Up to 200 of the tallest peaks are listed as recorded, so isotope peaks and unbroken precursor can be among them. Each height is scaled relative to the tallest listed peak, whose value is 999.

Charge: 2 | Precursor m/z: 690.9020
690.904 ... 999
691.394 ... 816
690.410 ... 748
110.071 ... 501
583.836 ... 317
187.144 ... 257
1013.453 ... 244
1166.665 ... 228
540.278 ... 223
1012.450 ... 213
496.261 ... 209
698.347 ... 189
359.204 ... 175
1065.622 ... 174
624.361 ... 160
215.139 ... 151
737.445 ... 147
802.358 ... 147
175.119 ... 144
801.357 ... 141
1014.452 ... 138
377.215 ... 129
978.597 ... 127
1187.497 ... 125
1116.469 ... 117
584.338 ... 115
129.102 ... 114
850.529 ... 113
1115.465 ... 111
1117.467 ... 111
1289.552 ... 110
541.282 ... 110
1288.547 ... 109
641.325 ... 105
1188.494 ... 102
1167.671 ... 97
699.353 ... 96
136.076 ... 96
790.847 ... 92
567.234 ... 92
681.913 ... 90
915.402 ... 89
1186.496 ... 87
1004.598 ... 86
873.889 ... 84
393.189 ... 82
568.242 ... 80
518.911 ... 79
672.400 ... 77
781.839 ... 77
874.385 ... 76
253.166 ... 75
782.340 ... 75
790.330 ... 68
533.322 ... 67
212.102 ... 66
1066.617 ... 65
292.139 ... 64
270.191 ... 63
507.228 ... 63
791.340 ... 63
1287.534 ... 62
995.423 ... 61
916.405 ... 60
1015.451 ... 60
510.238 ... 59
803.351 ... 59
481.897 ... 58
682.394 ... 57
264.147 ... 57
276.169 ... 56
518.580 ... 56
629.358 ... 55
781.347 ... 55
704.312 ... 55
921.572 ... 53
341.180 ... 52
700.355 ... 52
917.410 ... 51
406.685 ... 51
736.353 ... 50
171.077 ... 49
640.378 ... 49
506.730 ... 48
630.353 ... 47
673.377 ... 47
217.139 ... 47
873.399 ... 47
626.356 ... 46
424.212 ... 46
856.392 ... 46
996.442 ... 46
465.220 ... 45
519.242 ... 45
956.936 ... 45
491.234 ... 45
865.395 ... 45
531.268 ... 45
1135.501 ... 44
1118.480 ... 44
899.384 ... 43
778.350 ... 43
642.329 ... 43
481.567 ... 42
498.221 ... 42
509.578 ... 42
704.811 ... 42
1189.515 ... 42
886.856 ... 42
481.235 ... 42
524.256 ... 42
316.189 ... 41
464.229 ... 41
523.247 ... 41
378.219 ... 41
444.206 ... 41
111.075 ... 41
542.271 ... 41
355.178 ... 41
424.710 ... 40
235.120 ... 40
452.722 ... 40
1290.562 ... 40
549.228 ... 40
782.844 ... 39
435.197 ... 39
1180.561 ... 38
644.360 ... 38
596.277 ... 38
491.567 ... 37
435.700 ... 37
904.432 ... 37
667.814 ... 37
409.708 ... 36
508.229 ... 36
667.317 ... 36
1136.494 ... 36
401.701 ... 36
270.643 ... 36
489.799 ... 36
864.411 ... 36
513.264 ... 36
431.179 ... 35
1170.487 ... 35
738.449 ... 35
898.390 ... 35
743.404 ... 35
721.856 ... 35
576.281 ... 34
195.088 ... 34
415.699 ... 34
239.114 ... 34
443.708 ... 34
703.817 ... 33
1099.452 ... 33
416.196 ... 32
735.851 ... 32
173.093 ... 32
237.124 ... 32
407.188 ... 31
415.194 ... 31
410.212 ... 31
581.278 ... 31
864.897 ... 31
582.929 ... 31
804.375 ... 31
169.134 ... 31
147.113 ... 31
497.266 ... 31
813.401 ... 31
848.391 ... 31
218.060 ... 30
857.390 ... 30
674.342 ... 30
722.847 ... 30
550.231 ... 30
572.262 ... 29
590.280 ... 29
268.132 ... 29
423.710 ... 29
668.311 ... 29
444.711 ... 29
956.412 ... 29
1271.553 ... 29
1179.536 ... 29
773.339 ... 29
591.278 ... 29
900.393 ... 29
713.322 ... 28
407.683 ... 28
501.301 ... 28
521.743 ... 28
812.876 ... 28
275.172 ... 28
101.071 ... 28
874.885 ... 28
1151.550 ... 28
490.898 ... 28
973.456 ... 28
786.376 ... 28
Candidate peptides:
1. TLTSGALIKHPSR 99%
Mods: none; Theoretical neutral mass: 1379.7885 Da; Intensity explained: 30%; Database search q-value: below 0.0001; Observed mass: 1379.789 Da
Peak identities: imm H = 110.071, imm H isotope = 111.075, y1 = 175.119, a2 = 187.144, b2 = 215.139, b3 = 316.189, y3 = 359.204, y9++ = 489.799, y4 = 496.261, y4 isotope = 497.266, b6-H2O = 513.264, b6 = 531.268, y10++ = 533.322, y11++ = 583.836, y11++ isotope = 584.338, y5 = 624.361, b7-H2O = 626.356, y12++ = 640.378, b7 = 644.360, precursor-NH3++ = 682.394, precursor++ = 690.904, y6 = 737.445, y6 isotope = 738.449, y7 = 850.529, y8 = 921.572, y9 = 978.597, b10-H2O = 1004.598, y10 = 1065.622, y10 isotope = 1066.617, y11 = 1166.665, y11 isotope = 1167.671
Likely also present: LRKCQNCGSSTPGHTACPNCGTYTTR, 4+, precursor 689.81. Ions: b2 = 270.191, y2 = 276.169, y3 = 377.215, b4 = 501.301, y4 = 540.278, b5 = 629.358, y5 = 641.325, y6 = 698.347, b6 = 743.404, y7 = 801.357, y8 = 915.402, y9 = 1012.450, y10 = 1115.465, y11 = 1186.496

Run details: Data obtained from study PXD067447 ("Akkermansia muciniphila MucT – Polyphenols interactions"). Material from Akkermansia muciniphila ATCC BAA-835 was analysed. Recorded for this sample: strain: MucT (ATCC BAA-835); material: cells; medium: basal medium; treatment: vehicle control; time: 12 h. The peptides come from proteins digested with trypsin. Instrument: Orbitrap Exploris 480; fragmentation: HCD.